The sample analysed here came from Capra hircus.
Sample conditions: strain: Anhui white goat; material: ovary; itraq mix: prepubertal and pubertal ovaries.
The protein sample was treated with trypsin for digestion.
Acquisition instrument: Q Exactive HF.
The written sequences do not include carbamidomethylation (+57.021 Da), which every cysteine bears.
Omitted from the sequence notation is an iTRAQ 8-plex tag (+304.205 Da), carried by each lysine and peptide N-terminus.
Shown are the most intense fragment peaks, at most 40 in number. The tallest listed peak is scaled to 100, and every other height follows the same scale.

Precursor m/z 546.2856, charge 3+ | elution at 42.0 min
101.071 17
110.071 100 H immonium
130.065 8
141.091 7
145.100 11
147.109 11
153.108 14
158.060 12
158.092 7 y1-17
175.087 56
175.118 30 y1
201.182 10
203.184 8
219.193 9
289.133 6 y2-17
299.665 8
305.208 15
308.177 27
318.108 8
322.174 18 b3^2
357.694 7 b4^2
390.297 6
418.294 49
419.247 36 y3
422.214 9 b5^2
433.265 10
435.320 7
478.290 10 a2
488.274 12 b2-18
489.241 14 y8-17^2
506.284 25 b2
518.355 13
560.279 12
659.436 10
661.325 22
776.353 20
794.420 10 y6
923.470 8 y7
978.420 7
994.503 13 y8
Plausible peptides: {"NSHAEFLDIMR": 0.99}
Modified residues: only the fixed ones
Molecular formula: C64[13C]7H113N20[15N]O21S
Intensity explained: 45%
Bond coverage: 6 of 10
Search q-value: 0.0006
Neutral mass: 1635.835 Da
Residues the ladder does not order: N1-S2, F6-D8, I9-M10